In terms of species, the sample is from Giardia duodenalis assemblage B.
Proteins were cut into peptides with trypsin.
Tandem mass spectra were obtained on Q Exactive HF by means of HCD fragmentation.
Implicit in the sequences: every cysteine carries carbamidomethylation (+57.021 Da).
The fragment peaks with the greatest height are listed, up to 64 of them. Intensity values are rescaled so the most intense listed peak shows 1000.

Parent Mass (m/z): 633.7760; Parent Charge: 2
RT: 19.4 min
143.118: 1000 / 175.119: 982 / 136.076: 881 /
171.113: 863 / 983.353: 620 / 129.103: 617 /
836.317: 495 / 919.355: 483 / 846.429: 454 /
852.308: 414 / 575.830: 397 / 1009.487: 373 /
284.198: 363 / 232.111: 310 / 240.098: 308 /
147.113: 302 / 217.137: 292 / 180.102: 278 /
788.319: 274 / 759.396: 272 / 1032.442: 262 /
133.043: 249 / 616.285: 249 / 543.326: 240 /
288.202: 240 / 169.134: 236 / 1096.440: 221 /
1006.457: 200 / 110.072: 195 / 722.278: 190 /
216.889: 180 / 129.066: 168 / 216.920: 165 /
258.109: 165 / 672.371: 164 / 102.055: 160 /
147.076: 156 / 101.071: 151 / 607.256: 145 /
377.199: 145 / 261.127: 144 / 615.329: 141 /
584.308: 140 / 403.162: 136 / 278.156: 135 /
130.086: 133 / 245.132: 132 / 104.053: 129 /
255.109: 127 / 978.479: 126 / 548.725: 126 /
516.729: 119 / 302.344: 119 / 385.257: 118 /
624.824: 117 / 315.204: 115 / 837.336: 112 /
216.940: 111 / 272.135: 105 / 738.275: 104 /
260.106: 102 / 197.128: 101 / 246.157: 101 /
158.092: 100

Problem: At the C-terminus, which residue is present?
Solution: R, arginine.

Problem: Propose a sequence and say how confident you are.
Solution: AVIM[Oxidation]NDDDMAR
P(correct): 0.99

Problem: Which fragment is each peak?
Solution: 104.053 imm(M), 143.118 a2, 158.092 y1-17, 171.113 b2, 175.119 y1, 246.157 y2, 284.198 b3, 377.199 y3, 516.729 y9-64(2+), 548.725 y9(2+), 607.256 y5, 722.278 y6, 836.317 y7, 919.355 y8-64, 983.353 y8, 1032.442 y9-64, 1096.440 y9